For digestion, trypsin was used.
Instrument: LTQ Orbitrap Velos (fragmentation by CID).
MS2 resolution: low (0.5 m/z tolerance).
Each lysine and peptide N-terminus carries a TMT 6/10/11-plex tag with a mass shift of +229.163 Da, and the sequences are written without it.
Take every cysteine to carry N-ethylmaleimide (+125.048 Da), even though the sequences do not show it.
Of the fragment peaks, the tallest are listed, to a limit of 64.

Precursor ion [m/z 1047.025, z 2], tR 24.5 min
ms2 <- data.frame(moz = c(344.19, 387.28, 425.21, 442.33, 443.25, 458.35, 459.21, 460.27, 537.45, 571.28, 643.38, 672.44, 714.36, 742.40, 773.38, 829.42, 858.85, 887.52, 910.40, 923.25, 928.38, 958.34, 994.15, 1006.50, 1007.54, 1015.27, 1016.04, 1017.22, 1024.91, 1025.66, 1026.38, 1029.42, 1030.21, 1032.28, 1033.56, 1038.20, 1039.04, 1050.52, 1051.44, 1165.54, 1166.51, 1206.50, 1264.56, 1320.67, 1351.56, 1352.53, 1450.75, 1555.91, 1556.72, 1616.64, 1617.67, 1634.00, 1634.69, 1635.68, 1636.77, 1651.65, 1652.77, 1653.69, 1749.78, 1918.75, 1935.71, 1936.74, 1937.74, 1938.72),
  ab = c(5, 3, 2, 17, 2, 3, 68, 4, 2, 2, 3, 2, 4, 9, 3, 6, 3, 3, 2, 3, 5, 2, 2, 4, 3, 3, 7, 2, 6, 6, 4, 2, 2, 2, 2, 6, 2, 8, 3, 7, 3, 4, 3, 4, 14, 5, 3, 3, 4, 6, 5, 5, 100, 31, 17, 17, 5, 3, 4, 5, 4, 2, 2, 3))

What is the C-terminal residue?
R = arginine.

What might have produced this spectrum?
NDPSVSVDYNTTEPAVR
Chance of being right: 99%
Not ruled out: none close

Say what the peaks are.
344.19 b1; 425.21 y4-17; 442.33 y4; 443.25 y4 13C; 459.21 b2; 460.27 b2 13C; 571.28 y5; 643.38 b4; 672.44 y6; 714.36 a5; 742.40 b5; 773.38 y7; 829.42 b6; 887.52 y8; 910.40 b7-18; 928.38 b7; 1025.66 b8-18; 1026.38 b8-17; 1033.56 y9-17; 1038.20 precursor-18^2+; 1050.52 y9; 1051.44 y9 13C; 1165.54 y10; 1166.51 y10 13C; 1206.50 b9; 1264.56 y11; 1320.67 b10; 1351.56 y12; 1352.53 y12 13C; 1450.75 y13; 1616.64 y15-18; 1634.69 y15; 1635.68 y15 13C; 1651.65 b13; 1652.77 b13 13C; 1749.78 y16; 1918.75 b16